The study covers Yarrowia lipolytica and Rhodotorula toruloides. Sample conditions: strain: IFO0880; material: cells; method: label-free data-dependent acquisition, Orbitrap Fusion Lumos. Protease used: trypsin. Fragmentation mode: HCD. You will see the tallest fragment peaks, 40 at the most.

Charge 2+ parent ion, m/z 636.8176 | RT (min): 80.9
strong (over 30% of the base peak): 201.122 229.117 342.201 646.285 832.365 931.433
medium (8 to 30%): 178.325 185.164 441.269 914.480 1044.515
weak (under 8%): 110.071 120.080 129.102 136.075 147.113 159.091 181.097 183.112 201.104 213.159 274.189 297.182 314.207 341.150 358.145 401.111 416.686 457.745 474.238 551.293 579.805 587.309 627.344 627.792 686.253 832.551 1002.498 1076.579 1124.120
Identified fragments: 147.113 [y1], 474.238 [y3], 646.285 [y5], 832.365 [y6], 416.686 [y6^2], 931.433 [y7], 1044.515 [y8], 229.117 [b2], 342.201 [b3], 441.269 [b4], 627.344 [b5], 129.102 [y1-18], 201.122 [a2], 314.207 [a3], 185.164 [int. IV-28], 213.159 [int. IV], 401.111 [int. GDC[Nethylmaleimide]], 159.091 [imm W]
Candidate sequences:
1. DLIVWGDC[Nethylmaleimide]VK	99%
Modifications: N-ethylmaleimide on C8
Chemical formula: C58H89N13O17S
Intensity explained: 85%
Cleavages seen: 6 of 9
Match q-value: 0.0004
Order taken from the database: D1-L2, G6-D7, C8-V9